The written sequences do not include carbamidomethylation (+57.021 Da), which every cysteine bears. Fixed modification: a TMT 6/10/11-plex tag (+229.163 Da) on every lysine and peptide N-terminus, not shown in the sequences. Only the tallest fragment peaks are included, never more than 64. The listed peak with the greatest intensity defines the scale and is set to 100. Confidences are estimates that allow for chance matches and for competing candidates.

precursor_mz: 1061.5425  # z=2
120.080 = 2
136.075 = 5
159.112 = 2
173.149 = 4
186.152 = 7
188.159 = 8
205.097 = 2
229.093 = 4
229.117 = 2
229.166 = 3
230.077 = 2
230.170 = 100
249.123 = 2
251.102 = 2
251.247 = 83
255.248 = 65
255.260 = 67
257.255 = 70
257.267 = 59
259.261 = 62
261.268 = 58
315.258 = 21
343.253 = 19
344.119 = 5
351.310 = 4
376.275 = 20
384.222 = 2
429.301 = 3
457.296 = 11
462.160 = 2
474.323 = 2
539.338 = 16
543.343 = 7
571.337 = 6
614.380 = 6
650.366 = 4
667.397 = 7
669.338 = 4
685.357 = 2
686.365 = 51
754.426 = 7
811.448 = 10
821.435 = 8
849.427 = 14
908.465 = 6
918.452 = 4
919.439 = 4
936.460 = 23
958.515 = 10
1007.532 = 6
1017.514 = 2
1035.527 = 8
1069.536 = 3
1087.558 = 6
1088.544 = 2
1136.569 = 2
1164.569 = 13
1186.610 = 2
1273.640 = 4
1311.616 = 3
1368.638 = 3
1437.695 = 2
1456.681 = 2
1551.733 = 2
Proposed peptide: LNNDYSVEFGSQYK (99%)
PTMs: only the fixed ones
Monoisotopic mass: 2121.0784 Da
Error: -3.8 ppm
Explained intensity: 42%
Bond coverage: 13 of 13
Measured neutral mass: 2121.070 Da
Residues the ladder does not order: none
Ions assigned: 120.080: Imm-F; 136.075: Imm-Y; 230.170: cleaved tag; 315.258: a1; 343.253: b1; 344.119: int(NND); 376.275: y1; 429.301: a2; 457.296: b2; 539.338: y2; 543.343: a3; 571.337: b3; 650.366: y3-NH3; 667.397: y3; 669.338: b4-NH3; 686.365: b4; 754.426: y4; 811.448: y5; 821.435: a5; 849.427: b5; 908.465: a6; 918.452: b6-H2O; 919.439: b6-NH3; 936.460: b6; 958.515: y6; 1007.532: a7; 1017.514: b7-H2O; 1035.527: b7; 1087.558: y7; 1136.569: a8; 1164.569: b8

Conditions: This one is from Mytilus galloprovincialis. Sample conditions: material: oocytes; multiplexed conditions: seawater control, DMSO 1.5 M, ethylene glycol 1.5 M, each cryoprotectant with flash freezing or monitored slow freezing; fraction: 5. Protease: trypsin. Spectra from LTQ Orbitrap Elite.